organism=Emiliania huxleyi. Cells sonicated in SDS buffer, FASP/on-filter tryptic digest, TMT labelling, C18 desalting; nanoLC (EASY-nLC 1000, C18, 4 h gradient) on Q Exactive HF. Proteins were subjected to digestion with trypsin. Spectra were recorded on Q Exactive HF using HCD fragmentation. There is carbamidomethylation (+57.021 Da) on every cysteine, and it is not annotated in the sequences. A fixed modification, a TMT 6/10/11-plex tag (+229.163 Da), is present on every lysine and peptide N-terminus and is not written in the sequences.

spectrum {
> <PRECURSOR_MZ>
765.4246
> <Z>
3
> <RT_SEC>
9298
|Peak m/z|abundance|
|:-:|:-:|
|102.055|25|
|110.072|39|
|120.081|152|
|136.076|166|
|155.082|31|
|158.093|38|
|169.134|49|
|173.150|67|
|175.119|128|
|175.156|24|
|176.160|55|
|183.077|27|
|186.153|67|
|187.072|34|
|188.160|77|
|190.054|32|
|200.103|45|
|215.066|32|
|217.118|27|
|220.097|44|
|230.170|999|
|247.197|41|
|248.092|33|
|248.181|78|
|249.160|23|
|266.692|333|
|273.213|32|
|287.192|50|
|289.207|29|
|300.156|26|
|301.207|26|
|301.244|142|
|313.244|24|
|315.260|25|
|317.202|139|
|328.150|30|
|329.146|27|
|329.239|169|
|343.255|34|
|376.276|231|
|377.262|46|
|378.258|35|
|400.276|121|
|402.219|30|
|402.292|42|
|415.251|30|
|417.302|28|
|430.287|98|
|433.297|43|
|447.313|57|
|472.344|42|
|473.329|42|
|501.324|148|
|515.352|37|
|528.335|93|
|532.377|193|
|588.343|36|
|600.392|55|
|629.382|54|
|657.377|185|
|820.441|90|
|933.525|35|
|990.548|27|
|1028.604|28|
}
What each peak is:
175.119: y1
532.377: y2
266.692: y2²⁺
1028.604: y8
588.343: y9²⁺
329.239: b1
400.276: b2
528.335: b3
657.377: b4
820.441: b5
933.525: b6
990.548: b7
158.093: y1-NH3
515.352: y2-NH3
301.244: a1
629.382: a4
300.156: int. IGE
329.146: int. AQE
102.055: imm(E)
120.081: imm(F)
136.076: imm(Y)
230.170: intact tag
Putative peptide: VAQEYIGEFGGPVADKR, probability 99%
Mods: only the fixed ones; Matched intensity: 59%; Order not shown by the fragments: G10-D15